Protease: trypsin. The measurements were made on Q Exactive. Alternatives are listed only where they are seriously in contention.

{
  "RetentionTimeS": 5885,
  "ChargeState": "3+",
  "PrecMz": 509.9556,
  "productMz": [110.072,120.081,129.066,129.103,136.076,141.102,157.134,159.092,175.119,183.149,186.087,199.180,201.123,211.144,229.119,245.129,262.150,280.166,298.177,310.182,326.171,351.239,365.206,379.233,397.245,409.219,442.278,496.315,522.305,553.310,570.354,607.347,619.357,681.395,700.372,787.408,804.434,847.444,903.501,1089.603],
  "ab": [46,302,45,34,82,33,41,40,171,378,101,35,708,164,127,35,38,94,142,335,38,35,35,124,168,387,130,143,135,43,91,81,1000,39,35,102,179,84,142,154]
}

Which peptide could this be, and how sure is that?
DLPLSVVGQPIFSR
Confidence: 99%
Close rivals: none

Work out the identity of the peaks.
175.12 y1+
262.15 y2+
409.22 y3+
522.31 y4+
619.36 y5+
310.18 y5++
804.43 y7+
903.50 y8+
1089.60 y10+
229.12 b2+
326.17 b3+
365.21 y6-H2O++
787.41 y7-NH3+
607.35 b6-H2O+
201.12 a2+
298.18 a3+
183.15 internal LP-CO
186.09 internal GQ
211.14 internal LP
397.25 internal PLSV
496.32 internal PLSVV
120.08 imm. F
Likely co-fragmented peptide: RPDLAFFLQPLGR, 3+, precursor 510.62. Ions: y4+ 442.28, b5+ 553.31, b6+ 700.37, b7+ 847.44